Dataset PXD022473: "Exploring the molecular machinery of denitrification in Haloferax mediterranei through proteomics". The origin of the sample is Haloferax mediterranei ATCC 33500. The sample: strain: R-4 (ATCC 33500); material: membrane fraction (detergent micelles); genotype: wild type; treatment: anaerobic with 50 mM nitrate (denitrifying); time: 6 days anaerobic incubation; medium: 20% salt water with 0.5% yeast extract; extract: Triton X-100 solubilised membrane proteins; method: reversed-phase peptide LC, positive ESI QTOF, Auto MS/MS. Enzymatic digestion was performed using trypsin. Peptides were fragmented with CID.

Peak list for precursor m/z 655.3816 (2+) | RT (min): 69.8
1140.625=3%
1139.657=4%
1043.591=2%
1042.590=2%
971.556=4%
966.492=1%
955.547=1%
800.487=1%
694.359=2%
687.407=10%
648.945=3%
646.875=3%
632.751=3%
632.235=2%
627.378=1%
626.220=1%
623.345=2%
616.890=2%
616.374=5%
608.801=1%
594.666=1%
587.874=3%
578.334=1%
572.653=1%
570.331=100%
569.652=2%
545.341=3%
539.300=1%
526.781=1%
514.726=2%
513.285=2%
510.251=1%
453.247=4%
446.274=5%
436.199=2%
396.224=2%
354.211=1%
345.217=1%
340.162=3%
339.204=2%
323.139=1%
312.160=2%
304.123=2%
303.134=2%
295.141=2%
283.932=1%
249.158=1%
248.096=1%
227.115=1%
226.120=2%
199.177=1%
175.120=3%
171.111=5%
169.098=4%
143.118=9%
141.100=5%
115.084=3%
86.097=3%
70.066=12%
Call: GIPAGNIAAVTGLR (very high, 99%)
Chemical formula: C57H100N18O17 | Theoretical neutral mass: 1308.7514 Da | Bonds covered: 10 of 13 | Protein: Elongation factor 2 (tef2, I3R1H0) | Organism: Haloferax mediterranei
Matched peaks: [(70.07, "immonium P"), (86.10, "immonium L/I"), (141.10, "PA-CO internal"), (143.12, "a2"), (169.10, "PA internal"), (171.11, "b2"), (175.12, "y1"), (226.12, "PAG internal"), (339.20, "b4"), (340.16, "PAGN internal"), (396.22, "b5"), (446.27, "y4"), (453.25, "PAGNI internal"), (513.29, "y11-NH3++"), (545.34, "y5"), (570.33, "y12++"), (616.37, "y6"), (623.35, "b7"), (646.88, "precursor-NH3++"), (687.41, "y7"), (800.49, "y8"), (971.56, "y10"), (1042.59, "y11"), (1043.59, "y11 M+1"), (1139.66, "y12")]